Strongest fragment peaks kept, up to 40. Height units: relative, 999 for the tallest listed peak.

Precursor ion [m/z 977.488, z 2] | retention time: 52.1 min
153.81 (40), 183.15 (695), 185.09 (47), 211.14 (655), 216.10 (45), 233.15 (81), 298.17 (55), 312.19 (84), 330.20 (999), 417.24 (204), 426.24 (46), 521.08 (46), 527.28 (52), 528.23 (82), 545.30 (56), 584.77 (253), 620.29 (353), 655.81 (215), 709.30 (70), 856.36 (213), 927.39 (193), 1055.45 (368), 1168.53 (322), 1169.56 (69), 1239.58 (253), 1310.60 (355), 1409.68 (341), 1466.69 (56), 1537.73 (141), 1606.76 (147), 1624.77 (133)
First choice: DADAAAGHFAQIAAVGASPIT
Confidence: 99%
Chemical formula: C85H132N24O29
Calculated mass: 1952.9592 Da
Matched intensity: 97%
Backbone bonds with an ion: 12 of 20
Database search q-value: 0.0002
Precursor neutral mass: 1952.961 Da
Order not shown by the fragments: D1-H8, I20-T21
Peak assignments:
int(PI-CO) 183.15
int(SP) 185.09
int(PI) 211.14
int(GAS) 216.10
y2+ 233.15
int(SPI) 298.17
y3-H2O+ 312.19
y3+ 330.20
y4+ 417.24
y6-H2O+ 527.28
b11++ 528.23
y6+ 545.30
b12++ 584.77
b13++ 620.29
b14++ 655.81
b8+ 709.30
b9+ 856.36
b10+ 927.39
b11+ 1055.45
b12+ 1168.53
b13+ 1239.58
b14+ 1310.60
b15+ 1409.68
b16+ 1466.69
b17+ 1537.73
b18-H2O+ 1606.76
b18+ 1624.77

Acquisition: Species sampled: Caulobacter vibrioides. Recorded for this sample: strain: NA1000 derivative; material: cells; extract: anti-FLAG co-immunoprecipitation after formaldehyde crosslinking. Proteolytic enzyme: trypsin. Data were collected with HCD fragmentation on Q Exactive Plus.